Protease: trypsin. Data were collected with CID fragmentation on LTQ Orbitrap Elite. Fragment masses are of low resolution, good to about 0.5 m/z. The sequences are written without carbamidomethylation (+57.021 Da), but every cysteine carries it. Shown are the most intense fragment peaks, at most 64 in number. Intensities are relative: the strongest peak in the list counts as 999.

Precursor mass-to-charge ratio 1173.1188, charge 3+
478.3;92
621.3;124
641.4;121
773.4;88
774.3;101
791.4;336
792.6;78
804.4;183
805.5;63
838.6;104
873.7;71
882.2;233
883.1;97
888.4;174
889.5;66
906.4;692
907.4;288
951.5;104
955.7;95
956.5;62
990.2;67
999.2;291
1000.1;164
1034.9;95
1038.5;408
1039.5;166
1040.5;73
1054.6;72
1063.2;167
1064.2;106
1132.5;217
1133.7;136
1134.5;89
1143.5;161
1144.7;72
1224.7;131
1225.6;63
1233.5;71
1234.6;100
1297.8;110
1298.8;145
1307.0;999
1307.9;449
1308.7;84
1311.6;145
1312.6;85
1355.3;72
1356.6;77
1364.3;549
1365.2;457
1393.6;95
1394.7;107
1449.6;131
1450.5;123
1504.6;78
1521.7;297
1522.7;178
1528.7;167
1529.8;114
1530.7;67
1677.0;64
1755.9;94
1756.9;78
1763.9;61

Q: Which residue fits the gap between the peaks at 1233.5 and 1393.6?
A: Peak-to-peak difference 160.1; matches cysteine (C) with carbamidomethylation, residue mass 160.0.

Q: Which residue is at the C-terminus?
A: Lysine (K)

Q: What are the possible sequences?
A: TCACQGLDPETCGASFSFGCSWSM[Oxidation]YYNGCK, 99%

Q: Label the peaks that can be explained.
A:
y4 478.3
y5 641.4
y6 804.4
y7 951.5
y8 1038.5
y9 1224.7
y10 1311.6
y12 1528.7
y13^2 838.6
y14^2 882.2
y15^2 955.7
y16^2 999.2
y17^2 1034.9
y18^2 1063.2
y22^2 1307.0
y23^2 1364.3
y25^2 1449.6
b5 621.3
b7 791.4
b8 906.4
b10 1132.5
b11 1233.5
b12 1393.6
b14 1521.7
b16 1755.9
y22-H2O^2 1297.8
y23-H2O^2 1355.3
b7-H2O 773.4
b7-NH3 774.3
b8-H2O 888.4
y6 13C 805.5
b8 13C 907.4
y8 13C 1039.5
b10 13C 1133.7
y9 13C 1225.6
y10 13C 1312.6
b14 13C 1522.7
y12 13C 1529.8
b16 13C 1756.9

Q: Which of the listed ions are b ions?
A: b5, b7, b8, b10, b11, b12, b14 and b16.

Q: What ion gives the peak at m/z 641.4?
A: m/z 641.4 is due to y5, that is, the last 5 residues (YNGCK), charge 1+.

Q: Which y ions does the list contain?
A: y4, y5, y6, y7, y8, y9, y10, y12, y13, y14, y15, y16, y17, y18, y22, y23 and y25.